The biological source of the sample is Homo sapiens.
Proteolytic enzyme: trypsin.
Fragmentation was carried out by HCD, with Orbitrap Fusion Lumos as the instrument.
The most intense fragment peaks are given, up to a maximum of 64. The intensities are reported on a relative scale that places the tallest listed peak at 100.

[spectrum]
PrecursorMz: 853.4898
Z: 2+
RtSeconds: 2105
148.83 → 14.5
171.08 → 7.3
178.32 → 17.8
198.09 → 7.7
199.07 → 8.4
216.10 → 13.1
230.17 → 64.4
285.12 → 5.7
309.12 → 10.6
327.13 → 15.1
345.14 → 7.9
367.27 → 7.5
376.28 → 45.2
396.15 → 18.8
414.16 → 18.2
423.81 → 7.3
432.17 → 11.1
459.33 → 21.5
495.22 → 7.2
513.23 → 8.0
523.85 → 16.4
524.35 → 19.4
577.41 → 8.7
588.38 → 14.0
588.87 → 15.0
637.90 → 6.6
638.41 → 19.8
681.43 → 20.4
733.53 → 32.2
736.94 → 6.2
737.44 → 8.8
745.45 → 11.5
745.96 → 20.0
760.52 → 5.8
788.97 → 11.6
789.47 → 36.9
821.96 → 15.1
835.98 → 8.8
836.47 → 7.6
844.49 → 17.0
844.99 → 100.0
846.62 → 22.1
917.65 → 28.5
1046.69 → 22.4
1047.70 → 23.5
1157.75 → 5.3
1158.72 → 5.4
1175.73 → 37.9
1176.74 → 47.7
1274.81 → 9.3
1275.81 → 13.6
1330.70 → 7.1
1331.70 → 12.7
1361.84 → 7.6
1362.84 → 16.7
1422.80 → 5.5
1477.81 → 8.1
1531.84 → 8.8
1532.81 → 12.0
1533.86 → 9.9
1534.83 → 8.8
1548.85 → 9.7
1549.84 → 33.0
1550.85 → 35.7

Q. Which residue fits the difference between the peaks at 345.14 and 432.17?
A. gap=87.03; residue=serine (S); residue mass=87.03

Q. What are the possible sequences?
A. ESQSVEEALK(+229.16)K(+229.16)
Confidence: 99%

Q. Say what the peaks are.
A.
844.99 → parent-NH3++
230.17 → whole tag
1176.74 → y6 13C
376.28 → y1
1175.73 → y6
733.53 → y2
917.65 → y4
1047.70 → y5 13C
1046.69 → y5
846.62 → y3
681.43 → y8++
745.96 → y9++ 13C
524.35 → y5++ 13C
414.16 → b4-H2O
844.49 → parent-H2O++
523.85 → y5++
327.13 → b3-H2O
588.87 → y6++ 13C
588.38 → y6++
1275.81 → y7 13C
216.10 → internal SQ
788.97 → y10++
745.45 → y9++
432.17 → b4
1274.81 → y7
737.44 → y9-NH3++ 13C
199.07 → b2-H2O
513.23 → b5-H2O
345.14 → b3
198.09 → internal SQ-H2O
1361.84 → y8
1330.70 → b10
637.90 → y7++
736.94 → y9-NH3++
1158.72 → y6-NH3